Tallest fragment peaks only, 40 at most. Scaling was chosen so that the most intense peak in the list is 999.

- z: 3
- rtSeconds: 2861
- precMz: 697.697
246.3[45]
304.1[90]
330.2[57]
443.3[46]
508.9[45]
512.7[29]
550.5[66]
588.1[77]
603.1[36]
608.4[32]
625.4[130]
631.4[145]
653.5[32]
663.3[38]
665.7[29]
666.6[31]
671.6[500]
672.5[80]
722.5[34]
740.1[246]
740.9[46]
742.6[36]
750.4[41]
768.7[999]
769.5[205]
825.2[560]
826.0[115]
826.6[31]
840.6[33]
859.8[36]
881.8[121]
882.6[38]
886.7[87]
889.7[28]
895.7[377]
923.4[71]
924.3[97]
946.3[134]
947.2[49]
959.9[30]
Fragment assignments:
- y14(2+), 768.7
- y15(2+), 825.2
- y12(2+), 671.6
- y13(2+), 740.1
- y17(3+), 631.4
- y17(2+), 946.3
- y17-H2O(3+) or y17-NH3(3+), 625.4
- y16(2+), 881.8
- b17(2+), 923.4
- b3, 330.2
- b4, 443.3
- y9(2+), 508.9
- y2, 246.3
- b7, 750.4
Rank 1: AEEILGHPVEVISGREEAR [99%]
Modified residues: none | Chemical formula: C89H147N27O31 | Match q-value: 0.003 | Order not fixed by the main ion series: A1-E2, P8-E10, V11-E17, A18-R19

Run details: Protein digestion was performed with trypsin. Fragments were measured at unit resolution, so match them within 0.5 m/z.